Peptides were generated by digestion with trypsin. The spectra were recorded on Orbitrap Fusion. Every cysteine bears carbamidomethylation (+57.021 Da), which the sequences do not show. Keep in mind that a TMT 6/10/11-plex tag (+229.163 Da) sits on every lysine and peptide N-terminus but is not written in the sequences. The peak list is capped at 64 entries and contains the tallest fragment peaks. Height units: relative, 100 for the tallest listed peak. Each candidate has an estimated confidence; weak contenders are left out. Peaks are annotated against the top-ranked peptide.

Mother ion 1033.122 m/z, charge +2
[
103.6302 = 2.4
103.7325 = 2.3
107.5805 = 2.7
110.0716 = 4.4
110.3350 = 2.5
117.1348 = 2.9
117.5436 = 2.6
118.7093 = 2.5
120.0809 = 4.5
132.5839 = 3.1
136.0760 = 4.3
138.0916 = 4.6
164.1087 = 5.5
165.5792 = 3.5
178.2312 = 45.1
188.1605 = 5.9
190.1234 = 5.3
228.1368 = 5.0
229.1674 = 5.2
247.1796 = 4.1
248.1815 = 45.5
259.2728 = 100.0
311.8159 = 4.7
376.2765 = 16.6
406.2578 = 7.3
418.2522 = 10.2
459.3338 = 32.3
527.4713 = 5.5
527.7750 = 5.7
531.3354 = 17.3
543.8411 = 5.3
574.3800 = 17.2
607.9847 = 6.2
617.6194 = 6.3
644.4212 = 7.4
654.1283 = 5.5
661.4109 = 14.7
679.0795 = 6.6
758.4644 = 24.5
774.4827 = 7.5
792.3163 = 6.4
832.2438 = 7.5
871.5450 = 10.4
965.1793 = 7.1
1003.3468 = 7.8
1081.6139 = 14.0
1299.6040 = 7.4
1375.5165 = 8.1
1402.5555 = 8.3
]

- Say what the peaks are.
  758.4644 b5 | 531.3354 b3 | 574.3800 y3 | 376.2765 y1 | 661.4109 y4 | 1081.6139 y8 | 871.5450 b6 | 418.2522 b2 | 644.4212 b4 | 136.0760 immonium Y

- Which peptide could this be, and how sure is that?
  STLLNLISGYISPTK
P(correct): 99%

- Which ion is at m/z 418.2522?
  m/z 418.2522: b2, the first 2 residues (ST), charge 1+.